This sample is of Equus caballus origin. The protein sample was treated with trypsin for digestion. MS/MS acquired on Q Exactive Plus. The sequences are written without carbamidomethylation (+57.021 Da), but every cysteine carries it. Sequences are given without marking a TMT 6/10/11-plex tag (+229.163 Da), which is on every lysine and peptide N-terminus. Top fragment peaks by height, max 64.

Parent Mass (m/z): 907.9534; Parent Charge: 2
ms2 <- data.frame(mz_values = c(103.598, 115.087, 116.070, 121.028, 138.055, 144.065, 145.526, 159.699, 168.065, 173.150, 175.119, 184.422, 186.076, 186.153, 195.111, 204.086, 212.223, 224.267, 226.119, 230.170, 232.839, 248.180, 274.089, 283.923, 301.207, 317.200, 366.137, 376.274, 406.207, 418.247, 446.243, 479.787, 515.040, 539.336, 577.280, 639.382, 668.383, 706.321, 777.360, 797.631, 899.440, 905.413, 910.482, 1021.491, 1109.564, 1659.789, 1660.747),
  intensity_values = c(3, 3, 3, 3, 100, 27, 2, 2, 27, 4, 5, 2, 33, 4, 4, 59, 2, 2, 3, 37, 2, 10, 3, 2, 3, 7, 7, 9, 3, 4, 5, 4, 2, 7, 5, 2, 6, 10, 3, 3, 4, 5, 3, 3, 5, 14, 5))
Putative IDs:
1) SEMEAQNQEYK, probability 0.99
Molecular formula: C71[13C]8H125N17[15N]2O27S; Precursor error: +0.0 ppm
Peak identities:
  230.170 tag ion
  317.200 b1
  376.274 y1
  418.247 a2
  446.243 b2
  539.336 y2
  577.280 b3
  668.383 y3
  706.321 b4
  777.360 b5
  899.440 parent-NH3^2+
  905.413 b6
  910.482 y5
  1021.491 y6-NH3
  1109.564 y7